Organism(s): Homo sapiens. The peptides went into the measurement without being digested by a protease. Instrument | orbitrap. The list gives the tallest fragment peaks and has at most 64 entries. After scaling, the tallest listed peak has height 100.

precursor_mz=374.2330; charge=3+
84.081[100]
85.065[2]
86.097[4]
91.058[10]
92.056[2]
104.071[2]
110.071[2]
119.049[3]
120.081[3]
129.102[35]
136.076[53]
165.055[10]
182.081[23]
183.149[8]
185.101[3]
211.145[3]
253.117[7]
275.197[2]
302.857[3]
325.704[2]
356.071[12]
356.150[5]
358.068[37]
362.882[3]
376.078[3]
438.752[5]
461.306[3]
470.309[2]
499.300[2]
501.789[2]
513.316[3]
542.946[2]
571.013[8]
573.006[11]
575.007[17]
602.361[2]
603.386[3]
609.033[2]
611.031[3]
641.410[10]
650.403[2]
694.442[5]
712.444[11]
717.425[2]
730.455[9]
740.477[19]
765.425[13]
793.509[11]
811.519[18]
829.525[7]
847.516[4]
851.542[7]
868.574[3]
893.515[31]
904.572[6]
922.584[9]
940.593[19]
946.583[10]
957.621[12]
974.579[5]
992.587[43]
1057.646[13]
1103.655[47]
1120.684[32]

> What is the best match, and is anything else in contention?
KVKDRLKAY, probability 0.99

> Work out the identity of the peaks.
y_1: 182.081
y_2: 253.117
y_5: 650.403
y_5²⁺: 325.704
y_6: 765.425
y_7: 893.515
y_8: 992.587
b_6: 740.477
b_7: 868.574
b_8²⁺: 470.309
y_7-NH3²⁺: 438.752
y_8-H2O: 974.579
b_2-NH3: 211.145
b_7-NH3: 851.542
b_8-NH3: 922.584
b_8-H2O²⁺: 461.306
prec: 1120.684
int(VKDR): 499.300
int(KDRL): 513.316
imm. K-NH3: 84.081
imm. L/I: 86.097
imm. Y: 136.076

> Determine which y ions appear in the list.
y1, y2, y5, y6, y7 and y8.